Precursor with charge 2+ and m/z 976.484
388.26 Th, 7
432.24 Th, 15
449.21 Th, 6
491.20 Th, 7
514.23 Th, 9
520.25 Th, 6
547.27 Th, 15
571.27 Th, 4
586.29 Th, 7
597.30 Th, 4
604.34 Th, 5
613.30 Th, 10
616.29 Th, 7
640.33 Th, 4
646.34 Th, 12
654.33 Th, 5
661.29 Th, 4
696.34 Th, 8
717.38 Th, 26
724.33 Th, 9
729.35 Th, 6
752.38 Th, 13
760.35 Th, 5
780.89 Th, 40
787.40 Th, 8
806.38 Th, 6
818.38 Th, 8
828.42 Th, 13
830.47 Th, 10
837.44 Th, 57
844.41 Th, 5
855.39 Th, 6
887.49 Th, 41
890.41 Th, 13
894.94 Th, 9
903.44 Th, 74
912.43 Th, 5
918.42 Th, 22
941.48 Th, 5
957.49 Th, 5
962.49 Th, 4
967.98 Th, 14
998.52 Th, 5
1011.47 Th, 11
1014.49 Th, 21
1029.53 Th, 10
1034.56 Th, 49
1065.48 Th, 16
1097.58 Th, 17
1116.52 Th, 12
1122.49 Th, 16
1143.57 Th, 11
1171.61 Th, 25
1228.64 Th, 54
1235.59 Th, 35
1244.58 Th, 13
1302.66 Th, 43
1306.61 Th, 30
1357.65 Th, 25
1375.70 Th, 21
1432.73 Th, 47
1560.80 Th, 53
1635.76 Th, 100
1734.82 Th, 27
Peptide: YDIGAGFGHFGIAVDDVAK
Confidence in the match: 99%
Alternatives: none
Modifications: none | Molecular formula: C90H130N22O27 | Calculated mass: 1950.9476 Da | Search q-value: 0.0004 | Observed mass: 1950.953 Da
Assignments:
y4 432.24
b4 449.21
y5 547.27
y6 646.34
y7 717.38
b7 724.33
y15^2+ 752.38
y16^2+ 780.89
b16^2+ 818.38
y17-H2O^2+ 828.42
y8 830.47
y17^2+ 837.44
y9 887.49
y18^2+ 894.94
b18^2+ 903.44
b9 918.42
precursor-NH3^2+ 967.98
y10 1034.56
b10 1065.48
b11 1122.49
y11 1171.61
y12 1228.64
b12 1235.59
b13 1306.61
y13 1375.70
y14 1432.73
y16 1560.80
b16 1635.76
b17 1734.82

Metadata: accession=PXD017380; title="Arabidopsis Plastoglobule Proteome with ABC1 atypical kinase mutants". Taxonomy: Arabidopsis thaliana. Sample conditions: strain: Col-0; time: 2.5 weeks growth; medium: soil, 16 hour photoperiod. Digested with trypsin. Measured on Q Exactive.